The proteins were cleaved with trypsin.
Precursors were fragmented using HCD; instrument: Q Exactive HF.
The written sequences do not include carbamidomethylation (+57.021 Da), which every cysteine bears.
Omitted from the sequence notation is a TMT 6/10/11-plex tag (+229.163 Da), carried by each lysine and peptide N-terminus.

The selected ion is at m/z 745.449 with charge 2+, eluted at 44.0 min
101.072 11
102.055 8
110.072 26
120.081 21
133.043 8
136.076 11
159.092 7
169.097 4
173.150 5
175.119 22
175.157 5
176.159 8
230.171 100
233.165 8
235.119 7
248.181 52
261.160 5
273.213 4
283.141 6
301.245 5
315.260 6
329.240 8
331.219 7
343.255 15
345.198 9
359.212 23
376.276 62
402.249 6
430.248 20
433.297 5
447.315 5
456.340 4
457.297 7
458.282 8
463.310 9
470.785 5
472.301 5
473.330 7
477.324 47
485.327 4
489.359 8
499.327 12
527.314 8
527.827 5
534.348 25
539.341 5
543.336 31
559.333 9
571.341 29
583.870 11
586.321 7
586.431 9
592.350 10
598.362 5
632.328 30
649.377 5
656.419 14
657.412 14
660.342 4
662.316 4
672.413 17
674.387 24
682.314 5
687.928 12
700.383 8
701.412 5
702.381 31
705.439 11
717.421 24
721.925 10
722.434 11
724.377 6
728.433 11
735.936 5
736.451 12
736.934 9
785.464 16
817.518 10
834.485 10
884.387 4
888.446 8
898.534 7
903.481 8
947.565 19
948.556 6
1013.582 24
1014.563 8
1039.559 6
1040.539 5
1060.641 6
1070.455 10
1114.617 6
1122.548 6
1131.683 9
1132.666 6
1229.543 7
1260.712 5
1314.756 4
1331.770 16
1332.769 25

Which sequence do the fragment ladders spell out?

Precursor m/z = 745.449, charge = 2+, neutral mass = 1488.883 Da.

y series, C-terminal end first, starting from the mass of water plus a proton (19.018):
y1 376.276: +357.258 = K(+229.16)
y2 477.324: +101.048 = T
y3 592.350: +115.026 = D
y4 705.439: +113.089 = L/I
y5 834.485: +129.046 = E
y6 947.565: +113.080 = L/I
y7 1060.641: +113.076 = L/I
y8 1131.683: +71.042 = A
What remains between the final y ion and the whole peptide (MH+)? 358.21 = E with the terminal +229.16

The b series is read from the N-terminus and starts from a proton (1.007):
b1 359.212: +358.205 = E with the terminal +229.16
b2 430.248: +71.036 = A
b3 543.336: +113.088 = L/I
b4 656.419: +113.083 = L/I
b5 785.464: +129.045 = E
b6 898.534: +113.070 = L/I
b8 1114.617: +216.083 = a gap (could be D + T, or E + S, in either order)
Mass difference, last b ion to MH+ minus H2O: 357.26 = K(+229.16)

Sequence matched: EAILELDTK (theoretical mass 1488.881 Da). Note that the steps do not separate L from I.

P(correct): 0.99
Matched peaks: 102.06 immonium E; 230.17 intact tag; 331.22 a1; 359.21 b1; 376.28 y1; 402.25 a2; 430.25 b2; 477.32 y2; 543.34 b3; 592.35 y3; 656.42 b4; 705.44 y4; 736.45 parent-H2O 2+; 736.93 parent-NH3 2+; 785.46 b5; 834.49 y5; 898.53 b6; 947.57 y6; 1013.58 b7; 1060.64 y7; 1114.62 b8; 1131.68 y8